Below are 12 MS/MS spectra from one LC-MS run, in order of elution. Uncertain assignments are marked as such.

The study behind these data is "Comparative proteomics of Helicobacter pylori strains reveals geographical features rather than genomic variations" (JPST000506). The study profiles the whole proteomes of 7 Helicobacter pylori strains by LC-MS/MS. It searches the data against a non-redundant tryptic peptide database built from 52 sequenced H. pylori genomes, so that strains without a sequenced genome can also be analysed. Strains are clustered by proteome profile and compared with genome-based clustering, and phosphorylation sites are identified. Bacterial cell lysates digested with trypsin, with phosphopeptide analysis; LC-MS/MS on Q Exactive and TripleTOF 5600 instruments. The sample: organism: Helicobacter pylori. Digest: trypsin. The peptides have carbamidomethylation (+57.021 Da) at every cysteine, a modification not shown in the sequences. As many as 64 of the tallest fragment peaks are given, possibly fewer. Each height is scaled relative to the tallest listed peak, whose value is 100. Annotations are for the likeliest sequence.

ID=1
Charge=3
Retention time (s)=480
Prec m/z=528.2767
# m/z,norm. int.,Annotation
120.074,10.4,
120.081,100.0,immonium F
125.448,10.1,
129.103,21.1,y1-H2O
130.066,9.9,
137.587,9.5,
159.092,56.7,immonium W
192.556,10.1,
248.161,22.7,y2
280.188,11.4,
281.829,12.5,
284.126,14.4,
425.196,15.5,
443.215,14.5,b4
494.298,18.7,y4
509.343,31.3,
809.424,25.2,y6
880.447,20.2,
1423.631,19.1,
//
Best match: EEAILFAWEFVTK, probability 90%
Error: +0.2 ppm; Matched intensity: 60%; Bond coverage: 4 of 12; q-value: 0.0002; Protein match: Alanine--tRNA ligase (alaS, P56452); Position in protein: 100-112; Residues the ladder does not order: E1-I4, L5-A7, W8-E9, F10-V11, T12-K13

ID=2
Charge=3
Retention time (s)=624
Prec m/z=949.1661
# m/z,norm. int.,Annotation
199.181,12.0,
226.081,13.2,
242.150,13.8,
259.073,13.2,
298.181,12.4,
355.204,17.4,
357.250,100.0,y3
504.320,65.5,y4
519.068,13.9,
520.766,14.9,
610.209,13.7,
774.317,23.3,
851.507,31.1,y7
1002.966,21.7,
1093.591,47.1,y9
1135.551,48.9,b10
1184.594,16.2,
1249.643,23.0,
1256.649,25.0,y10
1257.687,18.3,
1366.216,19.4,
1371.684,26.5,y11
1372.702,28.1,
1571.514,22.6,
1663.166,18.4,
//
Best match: KTPQEYAM(+15.99)GLILLDYNQSFLFPLK, probability 90%
Error: -0.3 ppm; Matched intensity: 52%; Bond coverage: 7 of 23; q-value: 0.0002; Protein match: Tol-Pal system protein TolB (tolB, O25751); Position in protein: 385-408; Residues the ladder does not order: K1-L10, N16-Q17, S18-L20, P22-K24

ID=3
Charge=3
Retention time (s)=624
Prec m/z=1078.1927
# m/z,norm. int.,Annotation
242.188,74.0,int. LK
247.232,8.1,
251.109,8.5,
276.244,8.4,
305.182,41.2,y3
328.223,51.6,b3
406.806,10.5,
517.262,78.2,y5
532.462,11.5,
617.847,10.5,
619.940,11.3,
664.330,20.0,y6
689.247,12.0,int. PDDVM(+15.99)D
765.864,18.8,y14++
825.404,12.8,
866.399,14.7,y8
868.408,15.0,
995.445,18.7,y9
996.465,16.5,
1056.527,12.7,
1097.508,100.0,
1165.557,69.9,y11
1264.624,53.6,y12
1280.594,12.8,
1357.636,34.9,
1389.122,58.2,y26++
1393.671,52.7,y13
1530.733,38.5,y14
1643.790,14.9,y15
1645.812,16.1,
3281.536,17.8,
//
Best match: TLLKPDDVM(+15.99)DGVASMIHEVGIEAMFPDGTK, probability 70%; or TLLKPDDVMDGVASM(+15.99)IHEVGIEAMFPDGTK, probability 20%
Same sequence; the site is what is uncertain.
Protein match: Urease subunit alpha (ureA, P14916); Position in protein: 63-92

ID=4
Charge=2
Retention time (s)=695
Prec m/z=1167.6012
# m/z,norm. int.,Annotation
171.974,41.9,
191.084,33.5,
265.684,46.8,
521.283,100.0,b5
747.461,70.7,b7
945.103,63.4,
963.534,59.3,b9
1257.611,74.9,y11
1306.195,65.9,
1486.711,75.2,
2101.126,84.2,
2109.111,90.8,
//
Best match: GVVHQLITDLAVFEFSNNAMK at M+1, probability 45%; or GVVHQLITDLAVFEFSDNAMK, probability 10%; or something else, probability 45%
More than one sequence is compatible with the scan.

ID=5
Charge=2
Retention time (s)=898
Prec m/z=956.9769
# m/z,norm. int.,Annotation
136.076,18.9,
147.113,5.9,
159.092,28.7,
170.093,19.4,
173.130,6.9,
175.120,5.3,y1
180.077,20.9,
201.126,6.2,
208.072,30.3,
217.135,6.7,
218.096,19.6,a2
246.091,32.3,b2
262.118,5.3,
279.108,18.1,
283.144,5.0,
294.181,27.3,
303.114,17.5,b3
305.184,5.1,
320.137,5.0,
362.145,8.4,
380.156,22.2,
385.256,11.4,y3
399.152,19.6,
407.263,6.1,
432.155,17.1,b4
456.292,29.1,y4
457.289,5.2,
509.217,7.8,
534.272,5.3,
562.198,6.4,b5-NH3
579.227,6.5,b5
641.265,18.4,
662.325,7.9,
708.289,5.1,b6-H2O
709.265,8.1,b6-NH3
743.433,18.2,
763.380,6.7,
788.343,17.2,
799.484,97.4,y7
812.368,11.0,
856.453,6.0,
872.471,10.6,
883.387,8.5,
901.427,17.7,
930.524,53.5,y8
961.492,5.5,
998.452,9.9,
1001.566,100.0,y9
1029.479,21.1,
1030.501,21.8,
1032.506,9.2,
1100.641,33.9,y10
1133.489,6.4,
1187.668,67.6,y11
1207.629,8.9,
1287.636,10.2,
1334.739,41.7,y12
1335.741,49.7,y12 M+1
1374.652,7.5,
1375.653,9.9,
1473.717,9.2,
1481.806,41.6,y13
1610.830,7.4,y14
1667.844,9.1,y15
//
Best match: NMGEFFSVAMPFVAPLR, probability 99%
Error: +0.9 ppm; Matched intensity: 56%; Bond coverage: 12 of 16; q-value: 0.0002; Protein match: Polyamine aminopropyltransferase (speE, A0AAE7P6F9); Position in protein: 187-203; Residues the ladder does not order: N1-M2, P11-V13, P15-L16

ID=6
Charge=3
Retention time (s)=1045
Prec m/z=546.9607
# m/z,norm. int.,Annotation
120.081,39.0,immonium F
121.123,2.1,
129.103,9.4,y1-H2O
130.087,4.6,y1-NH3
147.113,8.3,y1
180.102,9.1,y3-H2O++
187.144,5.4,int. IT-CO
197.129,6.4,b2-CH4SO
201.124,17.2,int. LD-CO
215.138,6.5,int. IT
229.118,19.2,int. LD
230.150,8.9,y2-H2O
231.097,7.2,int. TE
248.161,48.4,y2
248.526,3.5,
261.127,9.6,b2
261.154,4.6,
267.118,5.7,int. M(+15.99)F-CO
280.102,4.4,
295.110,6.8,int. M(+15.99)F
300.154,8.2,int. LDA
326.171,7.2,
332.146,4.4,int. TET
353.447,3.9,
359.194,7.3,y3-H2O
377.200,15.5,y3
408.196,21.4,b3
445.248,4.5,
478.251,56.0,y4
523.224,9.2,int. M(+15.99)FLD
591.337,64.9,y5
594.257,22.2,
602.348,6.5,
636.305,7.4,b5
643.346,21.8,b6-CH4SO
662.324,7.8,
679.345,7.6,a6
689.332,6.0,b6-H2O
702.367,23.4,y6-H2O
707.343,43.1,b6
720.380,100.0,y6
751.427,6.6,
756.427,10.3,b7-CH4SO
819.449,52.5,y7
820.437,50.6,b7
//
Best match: LM(+15.99)FLDALVEITETK, probability 99%
Error: +1.0 ppm; Matched intensity: 91%; Bond coverage: 11 of 13; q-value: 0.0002; Residues the ladder does not order: L1-M2, L4-D5

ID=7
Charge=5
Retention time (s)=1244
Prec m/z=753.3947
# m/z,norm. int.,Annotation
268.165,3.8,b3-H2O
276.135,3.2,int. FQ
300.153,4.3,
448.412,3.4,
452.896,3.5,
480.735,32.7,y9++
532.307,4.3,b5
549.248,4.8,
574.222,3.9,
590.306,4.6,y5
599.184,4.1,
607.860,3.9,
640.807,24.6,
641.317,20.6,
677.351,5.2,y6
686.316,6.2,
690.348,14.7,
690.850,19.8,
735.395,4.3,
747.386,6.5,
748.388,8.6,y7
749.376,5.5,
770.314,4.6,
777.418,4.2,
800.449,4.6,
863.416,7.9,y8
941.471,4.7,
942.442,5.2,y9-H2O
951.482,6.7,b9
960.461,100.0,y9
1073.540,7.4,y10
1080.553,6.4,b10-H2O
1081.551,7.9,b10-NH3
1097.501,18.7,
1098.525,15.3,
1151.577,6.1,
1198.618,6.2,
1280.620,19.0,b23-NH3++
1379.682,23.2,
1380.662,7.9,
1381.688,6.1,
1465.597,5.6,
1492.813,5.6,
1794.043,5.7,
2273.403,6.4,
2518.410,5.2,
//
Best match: VSVVFQSFGFVPIETPHLEYAQTLLPDASSDIQK, probability 50%; or VSVVFQSFGFVPIETPHLEYAEVLLPDASSDIQK at M+1, probability 10%; or something else, probability 40%
More than one sequence is compatible with the scan.

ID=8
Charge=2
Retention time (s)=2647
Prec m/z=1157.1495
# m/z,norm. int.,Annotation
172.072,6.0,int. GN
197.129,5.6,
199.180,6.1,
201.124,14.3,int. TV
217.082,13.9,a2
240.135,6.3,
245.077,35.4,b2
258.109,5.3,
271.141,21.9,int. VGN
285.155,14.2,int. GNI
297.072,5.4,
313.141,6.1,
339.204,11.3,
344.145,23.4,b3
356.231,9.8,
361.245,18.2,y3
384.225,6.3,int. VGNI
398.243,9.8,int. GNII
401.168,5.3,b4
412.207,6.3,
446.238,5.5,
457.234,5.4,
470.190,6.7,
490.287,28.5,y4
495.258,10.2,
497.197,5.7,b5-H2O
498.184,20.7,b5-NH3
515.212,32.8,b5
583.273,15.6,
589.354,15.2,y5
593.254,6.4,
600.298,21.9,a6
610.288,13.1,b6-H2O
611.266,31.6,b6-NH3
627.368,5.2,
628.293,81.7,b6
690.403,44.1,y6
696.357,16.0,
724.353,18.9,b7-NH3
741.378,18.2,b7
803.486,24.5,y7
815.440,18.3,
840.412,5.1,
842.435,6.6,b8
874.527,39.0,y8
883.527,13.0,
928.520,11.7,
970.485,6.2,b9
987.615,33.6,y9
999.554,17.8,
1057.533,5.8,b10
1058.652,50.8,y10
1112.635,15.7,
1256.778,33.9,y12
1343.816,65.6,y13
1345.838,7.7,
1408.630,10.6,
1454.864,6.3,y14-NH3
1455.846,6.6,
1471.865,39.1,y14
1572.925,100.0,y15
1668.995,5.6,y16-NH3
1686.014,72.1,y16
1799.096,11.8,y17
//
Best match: DEVGNIITQSVVALAITVELTK, probability 99%
Error: +0.2 ppm; Matched intensity: 81%; Bond coverage: 17 of 21; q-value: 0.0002; Residues the ladder does not order: D1-E2, L20-K22

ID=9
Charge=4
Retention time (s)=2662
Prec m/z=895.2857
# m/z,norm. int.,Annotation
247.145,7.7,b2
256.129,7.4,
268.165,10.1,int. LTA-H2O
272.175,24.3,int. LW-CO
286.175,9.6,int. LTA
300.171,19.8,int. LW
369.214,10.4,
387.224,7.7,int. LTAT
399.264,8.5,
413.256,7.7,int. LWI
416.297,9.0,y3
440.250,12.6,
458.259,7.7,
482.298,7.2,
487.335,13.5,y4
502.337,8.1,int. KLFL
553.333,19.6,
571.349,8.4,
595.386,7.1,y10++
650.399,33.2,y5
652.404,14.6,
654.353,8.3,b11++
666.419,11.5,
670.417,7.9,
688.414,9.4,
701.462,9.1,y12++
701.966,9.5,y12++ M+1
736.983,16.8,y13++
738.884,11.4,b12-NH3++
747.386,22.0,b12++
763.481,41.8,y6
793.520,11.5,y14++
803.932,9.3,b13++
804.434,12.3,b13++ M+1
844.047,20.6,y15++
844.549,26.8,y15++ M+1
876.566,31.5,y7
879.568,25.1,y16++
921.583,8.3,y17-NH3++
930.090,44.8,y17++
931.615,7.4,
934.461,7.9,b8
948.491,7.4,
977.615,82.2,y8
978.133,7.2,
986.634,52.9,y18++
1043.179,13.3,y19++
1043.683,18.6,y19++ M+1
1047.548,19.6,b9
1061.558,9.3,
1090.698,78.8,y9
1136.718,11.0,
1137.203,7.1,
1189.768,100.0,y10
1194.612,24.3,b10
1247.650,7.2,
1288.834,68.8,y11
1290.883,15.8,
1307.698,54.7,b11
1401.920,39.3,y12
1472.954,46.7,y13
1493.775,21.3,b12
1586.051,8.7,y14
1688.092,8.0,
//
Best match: VFNENTTKLFLWILTATIALVVLTLIYAKLR, probability 99%
Error: +2.4 ppm; Matched intensity: 84%; Bond coverage: 22 of 30; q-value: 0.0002; Residues the ladder does not order: V1-F2, N3-K8, K29-R31

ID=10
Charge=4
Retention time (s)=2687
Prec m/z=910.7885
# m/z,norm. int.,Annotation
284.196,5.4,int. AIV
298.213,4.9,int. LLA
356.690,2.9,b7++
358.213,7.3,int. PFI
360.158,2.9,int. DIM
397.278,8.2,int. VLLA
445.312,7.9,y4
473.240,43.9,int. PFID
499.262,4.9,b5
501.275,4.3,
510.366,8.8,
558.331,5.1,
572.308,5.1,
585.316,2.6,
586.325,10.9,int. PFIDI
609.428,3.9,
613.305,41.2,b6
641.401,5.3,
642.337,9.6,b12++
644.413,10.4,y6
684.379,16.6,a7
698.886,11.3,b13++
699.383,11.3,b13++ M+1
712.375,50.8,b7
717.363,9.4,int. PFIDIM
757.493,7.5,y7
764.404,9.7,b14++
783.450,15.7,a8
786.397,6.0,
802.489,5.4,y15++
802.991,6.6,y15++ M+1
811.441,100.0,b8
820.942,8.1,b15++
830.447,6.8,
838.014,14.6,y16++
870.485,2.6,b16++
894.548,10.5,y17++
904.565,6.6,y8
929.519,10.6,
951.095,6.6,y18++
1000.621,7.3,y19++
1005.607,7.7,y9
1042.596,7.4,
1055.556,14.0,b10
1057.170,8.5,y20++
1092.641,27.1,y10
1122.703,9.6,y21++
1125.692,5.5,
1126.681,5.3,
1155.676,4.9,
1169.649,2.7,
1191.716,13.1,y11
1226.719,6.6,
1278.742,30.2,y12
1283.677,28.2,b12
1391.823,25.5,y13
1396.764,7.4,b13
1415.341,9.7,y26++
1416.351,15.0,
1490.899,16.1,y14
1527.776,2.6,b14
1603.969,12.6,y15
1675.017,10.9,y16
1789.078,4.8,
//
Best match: RGDGLNVVPFIDIMLVLLAIVLSVSTFIAQGKIK, probability 99%
Error: +1.3 ppm; Matched intensity: 86%; Bond coverage: 23 of 33; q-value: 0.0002; Residues the ladder does not order: R1-L5, P9-F10, I11-D12, A29-Q30, G31-K34

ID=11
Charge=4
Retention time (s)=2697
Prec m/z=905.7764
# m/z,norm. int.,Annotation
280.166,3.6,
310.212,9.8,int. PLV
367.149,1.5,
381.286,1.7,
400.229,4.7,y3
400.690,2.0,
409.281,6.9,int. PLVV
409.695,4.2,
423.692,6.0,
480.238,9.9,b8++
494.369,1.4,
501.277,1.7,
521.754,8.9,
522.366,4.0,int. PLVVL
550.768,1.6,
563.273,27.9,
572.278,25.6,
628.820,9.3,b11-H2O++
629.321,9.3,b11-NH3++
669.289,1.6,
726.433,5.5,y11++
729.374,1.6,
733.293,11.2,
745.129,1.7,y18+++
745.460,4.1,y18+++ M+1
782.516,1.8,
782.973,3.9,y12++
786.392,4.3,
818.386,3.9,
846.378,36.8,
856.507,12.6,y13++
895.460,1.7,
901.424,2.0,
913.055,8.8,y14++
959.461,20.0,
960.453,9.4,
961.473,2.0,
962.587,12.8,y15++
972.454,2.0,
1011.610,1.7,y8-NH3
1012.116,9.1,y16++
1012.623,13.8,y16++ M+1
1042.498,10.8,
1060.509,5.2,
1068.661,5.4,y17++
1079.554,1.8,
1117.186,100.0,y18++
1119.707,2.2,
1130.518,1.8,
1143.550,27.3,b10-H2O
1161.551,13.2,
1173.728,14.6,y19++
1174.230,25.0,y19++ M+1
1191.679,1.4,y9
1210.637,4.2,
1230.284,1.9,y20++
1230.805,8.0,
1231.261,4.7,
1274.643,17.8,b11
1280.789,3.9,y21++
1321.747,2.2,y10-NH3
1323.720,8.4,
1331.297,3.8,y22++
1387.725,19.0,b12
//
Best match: (+42.01)-M(+15.99)GQTKEIITTLLPLVVLFLIFYFLIVRPQR, probability 80%; or M(+15.99)GQTK(+42.01)EIITTLLPLVVLFLIFYFLIVRPQR, probability 10%
Same sequence; the site is what is uncertain.
Protein match: Sec translocon accessory complex subunit YajC (BB432_00610, A0A2A6TW24); Position in protein: 1-30

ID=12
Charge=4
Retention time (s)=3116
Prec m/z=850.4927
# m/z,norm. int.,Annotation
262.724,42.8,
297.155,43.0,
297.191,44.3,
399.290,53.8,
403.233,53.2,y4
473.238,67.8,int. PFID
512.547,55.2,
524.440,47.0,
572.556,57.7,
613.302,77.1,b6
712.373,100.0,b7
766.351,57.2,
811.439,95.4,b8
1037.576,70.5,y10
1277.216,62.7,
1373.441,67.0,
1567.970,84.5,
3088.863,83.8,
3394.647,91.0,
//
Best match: RGDGLNVVPFIDIMLVLLAIVLSVSTFIAQGK, probability 60%; or something else, probability 40%